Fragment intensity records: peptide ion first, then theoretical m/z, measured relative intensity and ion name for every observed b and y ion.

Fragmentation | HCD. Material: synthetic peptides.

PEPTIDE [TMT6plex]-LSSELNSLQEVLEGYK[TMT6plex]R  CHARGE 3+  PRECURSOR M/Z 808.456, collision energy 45
646.36: 1000 [b4]
759.45: 470 [b5]
343.25: 350 [b1]
175.12: 320 [y1]
873.49: 320 [b6]
960.52: 280 [b7]
752.46: 250 [y4]
517.32: 220 [b3]
430.29: 180 [b2]
994.59: 150 [y6]
376.73: 120 [y4^2]
881.50: 120 [y5]
1093.66: 100 [y7]
1073.60: 80 [b8]
1222.70: 80 [y8]
532.38: 50 [y2]
1350.76: 50 [y9]
497.80: 30 [y6^2]
547.33: 30 [y7^2]
1201.66: 30 [b9]
1330.71: 30 [b10]
1463.84: 30 [y10]
441.26: 20 [y5^2]
675.88: 20 [y9^2]
695.44: 20 [y3]
1550.87: 20 [y11]

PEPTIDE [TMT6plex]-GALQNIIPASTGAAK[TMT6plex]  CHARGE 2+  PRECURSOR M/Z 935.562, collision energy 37
931.54: 1000 [y8]
713.41: 760 [b5]
826.50: 680 [b6]
939.58: 450 [b7]
376.28: 320 [y1]
358.23: 310 [b2]
599.37: 310 [b4]
471.31: 280 [b3]
447.31: 200 [y2]
1044.63: 180 [y9]
575.37: 160 [y4]
763.45: 160 [y6]
676.42: 110 [y5]
287.19: 90 [b1]
518.35: 70 [y3]
834.49: 60 [y7]
1271.75: 50 [y11]
1157.71: 40 [y10]
1107.67: 20 [b9]
1399.81: 20 [y12]
1194.70: 10 [b10]
1423.81: 10 [b13]
1494.85: 10 [b14]
1512.89: 10 [y13]

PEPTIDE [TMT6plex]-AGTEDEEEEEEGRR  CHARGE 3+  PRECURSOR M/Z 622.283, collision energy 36
703.35: 1000 [b5]
581.75: 990 [y9^2]
832.39: 540 [b6]
588.32: 380 [b4]
845.87: 380 [b13^2]
175.12: 370 [y1]
452.71: 360 [y7^2]
961.43: 340 [b7]
194.62: 330 [y3^2]
388.19: 320 [y6^2]
517.23: 310 [y8^2]
259.15: 300 [y4^2]
323.67: 280 [y5^2]
639.27: 260 [y10^2]
782.82: 210 [y13^2]
1090.47: 170 [b8]
459.28: 160 [b3]
301.21: 110 [b1]
388.24: 90 [y3]
1219.52: 90 [b9]
775.37: 80 [y6]
646.33: 70 [y5]
1348.56: 70 [b10]
1477.60: 60 [b11]
358.23: 50 [b2]
754.31: 50 [y12^2]
904.41: 50 [y7]
703.79: 30 [y11^2]
1162.50: 30 [y9]
166.11: 10 [y2^2]
1033.45: 10 [y8]

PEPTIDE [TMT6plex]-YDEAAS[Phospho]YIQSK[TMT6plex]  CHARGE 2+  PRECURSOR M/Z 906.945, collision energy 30
376.28: 1000 [y1]
508.26: 670 [b2]
779.38: 470 [b5]
463.31: 450 [y2]
591.37: 440 [y3]
637.30: 360 [b3]
393.23: 320 [b1]
708.34: 300 [b4]
704.45: 190 [y4]

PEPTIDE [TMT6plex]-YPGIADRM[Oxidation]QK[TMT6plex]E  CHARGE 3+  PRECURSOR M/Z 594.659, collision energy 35
393.23: 1000 [b1]
468.76: 400 [y5^2]
695.37: 400 [y10^2]
501.78: 200 [b7^2]
505.32: 200 [y2]
660.39: 200 [b4]
780.41: 200 [y4]
846.46: 200 [b6]

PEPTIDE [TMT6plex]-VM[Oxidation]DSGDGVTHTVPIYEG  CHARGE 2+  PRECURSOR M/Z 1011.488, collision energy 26
578.28: 1000 [y5]
722.85: 640 [b12^2]
673.32: 500 [b11^2]
1444.69: 390 [b12]
827.92: 340 [b14^2]
973.97: 300 [b16^2]
850.38: 180 [b6]
909.45: 180 [b15^2]
368.15: 160 [y3]
591.30: 120 [b3]
622.79: 120 [b10^2]
1345.63: 120 [b11]
1107.52: 110 [b9]
677.35: 90 [y6]
771.38: 90 [b13^2]
1006.47: 90 [b8]
1244.58: 90 [b10]
1172.59: 70 [y11]
915.46: 60 [y8]
1016.50: 40 [y9]
1431.68: 40 [y14]
329.24: 30 [b1]

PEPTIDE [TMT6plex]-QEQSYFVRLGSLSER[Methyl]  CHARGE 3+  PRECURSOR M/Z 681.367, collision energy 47
189.13: 1000 [y1]
120.08: 660 [immonium F]
702.36: 350 [b4]
358.23: 320 [b1]
487.27: 290 [b2]
615.33: 240 [b3]
662.35: 200 [y6]
865.43: 150 [b5]
775.43: 140 [y7]
405.21: 70 [y3]
1012.49: 70 [b6]
318.18: 60 [y2]
518.29: 50 [y4]
605.33: 40 [y5]
466.27: 20 [y8^2]
515.80: 20 [y9^2]
589.34: 20 [y10^2]
634.34: 20 [b8^2]
670.87: 20 [y11^2]
719.39: 20 [b10^2]
762.90: 20 [b11^2]
778.41: 20 [y13^2]
1111.56: 20 [b7]
714.39: 10 [y12^2]
1340.73: 10 [y11]
1524.80: 10 [b11]

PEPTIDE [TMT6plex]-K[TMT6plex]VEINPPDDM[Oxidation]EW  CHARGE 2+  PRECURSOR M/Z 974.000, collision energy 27
1042.67: 1000 [b5]
905.33: 880 [y7]
871.96: 490 [b11^2]
733.92: 420 [b9^2]
676.40: 300 [b8^2]
928.62: 240 [b4]
807.43: 160 [b10^2]
570.36: 150 [b6^2]
815.54: 120 [b3]
587.43: 80 [b1]
808.28: 80 [y6]
1019.38: 70 [y8]
686.50: 60 [b2]
481.18: 40 [y3]
1139.72: 30 [b6]
596.20: 20 [y4]
618.89: 20 [b7^2]
1351.80: 20 [b8]
1466.83: 20 [b9]
205.10: 10 [y1]
334.14: 10 [y2]

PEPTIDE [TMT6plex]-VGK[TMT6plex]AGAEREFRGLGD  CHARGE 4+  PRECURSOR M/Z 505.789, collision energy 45
134.04: 1000 [y1]
436.29: 870 [b5^2]
191.07: 660 [y2]
471.81: 510 [b6^2]
372.26: 480 [b3^2]
664.34: 440 [y6]
536.33: 390 [b7^2]
475.25: 310 [y8^2]
329.24: 280 [b1]
793.38: 270 [y7]
407.78: 260 [b4^2]
564.64: 180 [y14^3]
409.92: 170 [b8^3]
501.96: 160 [b10^3]
452.94: 140 [b9^3]
386.26: 130 [b2]
517.27: 130 [y5]
846.45: 90 [y14^2]
603.80: 80 [y11^2]
639.32: 80 [y12^2]
614.38: 60 [b8^2]
752.44: 50 [b10^2]
817.94: 50 [y13^2]
553.99: 40 [b11^3]
678.90: 30 [b9^2]
573.00: 20 [b12^3]

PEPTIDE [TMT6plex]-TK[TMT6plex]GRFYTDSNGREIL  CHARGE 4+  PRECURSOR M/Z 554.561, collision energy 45
788.43: 1000 [y7]
476.61: 852 [b8^3]
587.35: 463 [y5]
301.20: 426 [b4^3]
132.10: 407 [y1]
562.64: 352 [b11^3]
373.25: 333 [b3^2]
903.45: 333 [y8]
344.74: 259 [b2^2]
714.41: 259 [b8^2]
701.39: 241 [y6]
505.62: 204 [b9^3]
331.22: 185 [b1]
1004.50: 167 [y9]
245.19: 130 [y2]
843.45: 130 [b11^2]
451.30: 111 [b4^2]
543.63: 111 [b10^3]

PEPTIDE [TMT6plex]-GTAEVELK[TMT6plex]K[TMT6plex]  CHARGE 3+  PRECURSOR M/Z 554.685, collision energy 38
376.28: 1000 [y1]
423.81: 960 [y3^2]
588.32: 770 [b4]
537.87: 690 [y5^2]
816.43: 430 [b6]
643.89: 410 [b8^2]
488.33: 370 [y4^2]
637.91: 300 [y7^2]
687.39: 290 [b5]
388.24: 250 [b2]
287.19: 230 [b1]
688.43: 220 [y8^2]
602.39: 210 [y6^2]
367.27: 190 [y2^2]
459.28: 170 [b3]
733.53: 160 [y2]
975.66: 130 [y4]
846.62: 120 [y3]
929.51: 110 [b7]
1074.73: 70 [y5]

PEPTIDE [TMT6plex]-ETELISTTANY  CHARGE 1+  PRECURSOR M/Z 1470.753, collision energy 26
815.47: 1000 [b5]
702.39: 530 [b4]
902.50: 300 [b6]
589.30: 260 [b3]
1003.55: 190 [b7]
1104.60: 190 [b8]
1175.64: 180 [b9]
1289.68: 130 [b10]
359.21: 90 [b1]
460.26: 60 [b2]

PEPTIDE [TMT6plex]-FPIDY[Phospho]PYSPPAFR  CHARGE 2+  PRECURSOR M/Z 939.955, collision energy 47
377.24: 1000 [b1]
587.33: 810 [y5]
175.12: 730 [y1]
702.40: 540 [b4]
490.28: 230 [y4]
934.48: 180 [y8]
322.19: 160 [y2]
474.29: 160 [b2]
674.36: 160 [y6]
945.43: 110 [b5]
393.22: 60 [y3]
837.43: 60 [y7]
1177.51: 60 [y9]